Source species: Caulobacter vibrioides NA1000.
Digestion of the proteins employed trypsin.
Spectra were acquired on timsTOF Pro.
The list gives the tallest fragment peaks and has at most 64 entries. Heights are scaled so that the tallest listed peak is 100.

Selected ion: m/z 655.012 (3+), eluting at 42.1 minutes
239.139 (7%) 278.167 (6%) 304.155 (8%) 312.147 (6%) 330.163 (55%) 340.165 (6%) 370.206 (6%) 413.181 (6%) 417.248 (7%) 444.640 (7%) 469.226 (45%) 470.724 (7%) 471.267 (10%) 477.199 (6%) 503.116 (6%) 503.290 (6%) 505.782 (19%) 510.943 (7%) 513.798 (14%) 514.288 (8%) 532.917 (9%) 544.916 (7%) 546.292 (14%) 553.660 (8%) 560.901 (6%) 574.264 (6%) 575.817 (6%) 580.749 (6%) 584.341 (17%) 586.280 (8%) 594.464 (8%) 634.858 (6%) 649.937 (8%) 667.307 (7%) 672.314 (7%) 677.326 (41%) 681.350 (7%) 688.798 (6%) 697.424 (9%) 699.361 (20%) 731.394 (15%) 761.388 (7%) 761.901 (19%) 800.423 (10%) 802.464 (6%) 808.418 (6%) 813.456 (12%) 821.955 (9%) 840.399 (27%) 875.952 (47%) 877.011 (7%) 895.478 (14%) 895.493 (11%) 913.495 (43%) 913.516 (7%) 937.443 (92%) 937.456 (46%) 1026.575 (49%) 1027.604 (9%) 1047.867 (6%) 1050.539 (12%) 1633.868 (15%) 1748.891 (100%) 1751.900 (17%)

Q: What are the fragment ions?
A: 417.248 [y3]; 546.292 [y4]; 677.326 [y5]; 840.399 [y6]; 937.443 [y7]; 469.226 [y7^2+]; 1050.539 [y8]; 1633.868 [y14]; 1748.891 [y15]; 330.163 [b3]; 672.314 [b7]; 800.423 [b8]; 913.495 [b9]; 1026.575 [b10]; 513.798 [b10^2+]; 808.418 [y14-H2O^2+]; 895.493 [b9-H2O]; 634.858 [b12-H2O^2+]

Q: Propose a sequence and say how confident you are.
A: TLDLGGDKLLPYMELER (99%)

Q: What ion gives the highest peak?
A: Identity of m/z 1748.891: y15 - the last 15 residues (DLGGDKLLPYMELER), charge 1+.

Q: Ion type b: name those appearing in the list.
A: b3, b7, b8, b9 and b10.

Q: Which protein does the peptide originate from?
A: phosphoenolpyruvate--protein phosphotransferase (ptsP, A0A0H3C823), residues 512 to 528.